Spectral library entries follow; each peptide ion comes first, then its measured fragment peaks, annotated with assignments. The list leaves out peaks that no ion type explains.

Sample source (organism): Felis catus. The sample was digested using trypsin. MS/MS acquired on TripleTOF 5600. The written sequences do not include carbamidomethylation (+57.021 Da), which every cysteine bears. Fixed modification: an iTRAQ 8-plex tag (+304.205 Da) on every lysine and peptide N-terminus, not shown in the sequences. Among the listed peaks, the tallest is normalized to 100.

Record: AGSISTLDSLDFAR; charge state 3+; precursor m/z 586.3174
    pic 1124.580 intensité 14 y10
    pic 823.401 intensité 33 y7
    pic 803.467 intensité 15 b6-18
    pic 708.370 intensité 64 y6
    pic 702.423 intensité 15 b5-18
    pic 633.377 intensité 32 b4
    pic 619.332 intensité 17 y11(2+)
    pic 615.372 intensité 14 b4-18
    pic 520.306 intensité 61 b3
    pic 508.250 intensité 20 y4
    pic 502.291 intensité 34 b3-18
    pic 492.301 intensité 21 a3
    pic 433.269 intensité 46 b2
    pic 393.223 intensité 49 y3
    pic 376.250 intensité 44 b1
    pic 175.120 intensité 100 y1
Confidence in the match: very high, 99%

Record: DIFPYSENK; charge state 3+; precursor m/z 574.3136
    pic 1041.537 intensité 1 y6
    pic 944.500 intensité 3 y5
    pic 940.515 intensité 1 b5
    pic 781.437 intensité 10 y4
    pic 764.411 intensité 2 y4-17
    pic 694.412 intensité 3 y3
    pic 680.388 intensité 46 b3
    pic 677.391 intensité 1 y3-17
    pic 652.398 intensité 12 a3
    pic 565.360 intensité 13 y2
    pic 548.329 intensité 2 y2-17
    pic 533.321 intensité 51 b2
    pic 505.328 intensité 11 a2
    pic 451.318 intensité 15 y1
    pic 420.237 intensité 100 b1
    pic 348.156 intensité 3 int PYS
    pic 330.147 intensité 5 int PYS-18
    pic 261.124 intensité 5 int PY
    pic 233.130 intensité 17 int PY-28
    pic 217.083 intensité 2 int SE
    pic 189.087 intensité 3 int SE-28
    pic 136.076 intensité 6 immonium Y
Confidence in the match: very high, 99%

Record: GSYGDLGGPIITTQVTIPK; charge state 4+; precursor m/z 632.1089
    pic 1221.651 intensité 4 b10
    pic 1193.640 intensité 4 a10
    pic 1011.491 intensité 22 b8
    pic 954.474 intensité 9 b7
    pic 897.474 intensité 12 b6
    pic 784.388 intensité 44 b5
    pic 669.339 intensité 8 b4
    pic 584.334 intensité 4 a3
    pic 548.371 intensité 100 y2
    pic 530.356 intensité 4 y2-18
    pic 451.314 intensité 26 y1
    pic 449.259 intensité 9 b2
    pic 431.261 intensité 7 b2-18
    pic 362.237 intensité 8 b1
    pic 305.209 intensité 12 whole tag
    pic 212.104 intensité 4 int GGP
    pic 211.145 intensité 6 int PI
    pic 183.150 intensité 14 int PI-28
    pic 136.077 intensité 12 immonium Y
Confidence in the match: very high, 99%

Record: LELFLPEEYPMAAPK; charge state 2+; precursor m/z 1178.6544
    pic 1438.764 intensité 19 b9
    pic 1436.721 intensité 42 y10
    pic 1275.692 intensité 18 b8
    pic 1146.667 intensité 7 b7
    pic 1081.594 intensité 14 y7
    pic 920.585 intensité 71 b5
    pic 918.549 intensité 29 y6
    pic 807.491 intensité 65 b4
    pic 779.494 intensité 15 a4
    pic 690.444 intensité 11 y4
    pic 660.432 intensité 34 b3
    pic 632.436 intensité 9 a3
    pic 619.396 intensité 24 y3
    pic 548.362 intensité 100 y2
    pic 547.345 intensité 27 b2
    pic 519.342 intensité 12 a2
    pic 451.318 intensité 25 y1
    pic 418.295 intensité 34 b1
    pic 390.306 intensité 6 a1
Confidence in the match: very high, 99%

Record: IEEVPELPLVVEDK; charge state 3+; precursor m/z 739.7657
    pic 1324.761 intensité 4 b9
    pic 1114.640 intensité 38 b7
    pic 1103.668 intensité 6 y7
    pic 1001.546 intensité 59 b6
    pic 893.528 intensité 7 y5
    pic 872.511 intensité 4 b5
    pic 794.456 intensité 31 y4
    pic 776.449 intensité 11 y4-18
    pic 775.457 intensité 87 b4
    pic 757.453 intensité 4 b4-18
    pic 695.383 intensité 25 y3
    pic 676.386 intensité 100 b3
    pic 648.389 intensité 9 a3
    pic 566.352 intensité 12 y2
    pic 547.333 intensité 20 b2
    pic 519.347 intensité 3 a2
    pic 451.325 intensité 13 y1
    pic 418.299 intensité 26 b1
    pic 390.301 intensité 5 a1
    pic 340.189 intensité 9 int PEL
    pic 310.216 intensité 13 int PLV
    pic 227.103 intensité 21 int PE
    pic 211.143 intensité 32 int LP
    pic 199.146 intensité 3 int VV
    pic 199.111 intensité 8 int PE-28
Confidence in the match: very high, 99%